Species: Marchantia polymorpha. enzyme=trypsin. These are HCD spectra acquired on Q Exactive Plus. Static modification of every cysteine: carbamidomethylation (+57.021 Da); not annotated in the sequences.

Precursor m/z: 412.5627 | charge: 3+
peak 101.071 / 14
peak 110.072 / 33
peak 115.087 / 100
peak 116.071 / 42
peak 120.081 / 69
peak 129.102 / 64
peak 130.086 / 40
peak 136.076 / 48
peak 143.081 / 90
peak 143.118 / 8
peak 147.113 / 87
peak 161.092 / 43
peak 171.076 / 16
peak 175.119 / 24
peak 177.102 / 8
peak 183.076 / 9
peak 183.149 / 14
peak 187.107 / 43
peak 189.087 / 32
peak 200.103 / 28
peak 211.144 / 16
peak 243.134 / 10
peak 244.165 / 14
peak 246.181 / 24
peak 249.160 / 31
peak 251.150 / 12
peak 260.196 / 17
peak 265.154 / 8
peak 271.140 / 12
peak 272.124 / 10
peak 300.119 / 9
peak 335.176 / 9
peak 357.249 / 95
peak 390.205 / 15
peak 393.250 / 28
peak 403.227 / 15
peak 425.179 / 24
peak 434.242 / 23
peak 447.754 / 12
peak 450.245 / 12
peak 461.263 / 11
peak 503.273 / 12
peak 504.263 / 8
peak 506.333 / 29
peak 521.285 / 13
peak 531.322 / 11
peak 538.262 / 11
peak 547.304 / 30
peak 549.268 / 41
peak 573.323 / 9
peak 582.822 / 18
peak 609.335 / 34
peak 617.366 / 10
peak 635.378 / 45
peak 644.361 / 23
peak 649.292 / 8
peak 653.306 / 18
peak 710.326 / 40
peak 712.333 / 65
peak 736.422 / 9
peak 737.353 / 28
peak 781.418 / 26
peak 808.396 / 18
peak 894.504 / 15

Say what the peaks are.
y1 +K at 147.113; y2 +L at 260.196; y3 +P at 357.249; y5 +TD at 573.323; y6 +A at 644.361; y7 +H at 781.418; y8 +L at 894.504; y8(2+) at 447.754; y10(2+) +AQ at 547.304; y11(2+) +A at 582.822; b2 +AA at 143.081; y1-H2O at 129.102; y1-NH3 at 130.086; y9-NH3(2+) at 503.273; a2 at 115.087; internal AAQ at 271.140; internal HATD at 425.179; internal AQLH at 450.245; Imm-Q at 101.071; Imm-H at 110.072

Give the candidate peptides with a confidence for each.
AAAQLHATDPLK
Posterior probability: 99%
Could also be: none
Apparently also in the isolation window: STEIFVK/2 at m/z 412.23, with b2 at 189.087; y2 at 246.181; y3 at 393.250; y4 at 506.333; y5 at 635.378; y6 at 736.422